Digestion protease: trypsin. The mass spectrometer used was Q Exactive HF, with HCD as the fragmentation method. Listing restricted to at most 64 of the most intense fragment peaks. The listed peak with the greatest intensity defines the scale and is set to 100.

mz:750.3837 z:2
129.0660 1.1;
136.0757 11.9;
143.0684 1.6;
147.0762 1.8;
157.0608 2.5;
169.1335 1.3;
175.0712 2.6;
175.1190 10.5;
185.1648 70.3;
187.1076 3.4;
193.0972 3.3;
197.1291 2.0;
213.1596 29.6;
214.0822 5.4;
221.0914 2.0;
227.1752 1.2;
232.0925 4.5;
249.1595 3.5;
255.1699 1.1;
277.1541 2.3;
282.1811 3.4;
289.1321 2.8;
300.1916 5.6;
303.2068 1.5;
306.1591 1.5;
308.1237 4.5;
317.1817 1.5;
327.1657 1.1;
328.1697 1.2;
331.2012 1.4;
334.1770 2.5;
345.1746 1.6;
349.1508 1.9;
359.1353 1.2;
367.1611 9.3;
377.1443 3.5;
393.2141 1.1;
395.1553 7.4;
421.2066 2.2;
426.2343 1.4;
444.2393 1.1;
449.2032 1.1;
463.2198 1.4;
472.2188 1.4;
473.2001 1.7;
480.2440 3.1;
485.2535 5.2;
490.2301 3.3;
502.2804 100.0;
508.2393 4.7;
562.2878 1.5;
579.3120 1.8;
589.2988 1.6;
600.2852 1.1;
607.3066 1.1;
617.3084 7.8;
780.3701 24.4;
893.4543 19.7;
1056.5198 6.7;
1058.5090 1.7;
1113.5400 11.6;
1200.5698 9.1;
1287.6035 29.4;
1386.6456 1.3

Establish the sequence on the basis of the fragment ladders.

The neutral mass is 1498.753 Da for the 2+ precursor at m/z 750.3837.

Start at 19.018 (water plus a proton) and follow the y series from the C-terminus:
y1 175.1190: +156.1012 = R
y2 306.1591: +131.0401 = M
y4 502.2804: +196.1213 = a gap that could be P + V
y5 617.3084: +115.0280 = D
y6 780.3701: +163.0617 = Y
y7 893.4543: +113.0842 = L/I
y8 1056.5198: +163.0655 = Y
y9 1113.5400: +57.0202 = G
y10 1200.5698: +87.0298 = S
y11 1287.6035: +87.0337 = S
Step from the final y ion to the whole peptide (MH+): 212.16 = a gap that could be L/I + V

b ions, from the N-terminus, starting at a proton (1.007):
b2 213.1596: +212.1523 = a gap that could be L/I + V
b3 300.1916: +87.0320 = S
b ion 607.3066: +307.1150 = a gap that could be C(+57.02) + F

Combined: <212.1523>SSGYLYD<196.1213>MR. These steps give only the mass of each gap. Mass does not tell L from I, so L stands for either.

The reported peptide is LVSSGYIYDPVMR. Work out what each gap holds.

212.1523: LV, 212.152 by calculation
196.1213: PV, 196.121 by calculation
Whole peptide: calculated 1498.749 Da, measured 1498.753.

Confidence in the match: high, 99%
Marked peaks: 502.2804 = y4 | 185.1648 = a2 | 213.1596 = b2 | 1287.6035 = y11 | 780.3701 = y6 | 893.4543 = y7 | 136.0757 = imm Y | 1113.5400 = y9 | 175.1190 = y1 | 1200.5698 = y10 | 617.3084 = y5 | 395.1553 = internal SSGY | 1056.5198 = y8 | 300.1916 = b3 | 214.0822 = internal SSG-18 | 485.2535 = y4-17 | 308.1237 = internal SGY | 232.0925 = internal SSG | 249.1595 = internal YI-28 | 187.1076 = internal VS | 282.1811 = b3-18 | 193.0972 = internal GY-28 | 289.1321 = y2-17 | 175.0712 = internal SS | 157.0608 = internal SS-18 | 334.1770 = internal GYI | 277.1541 = internal YI | 421.2066 = internal SGYI | 221.0914 = internal GY | 197.1291 = internal PV | 579.3120 = a6 | 147.0762 = internal SS-28 | 589.2988 = b6-18 | 306.1591 = y2 | 426.2343 = b5-18 | 169.1335 = internal PV-28 | 328.1697 = internal PVM | 607.3066 = b6 | 600.2852 = y5-17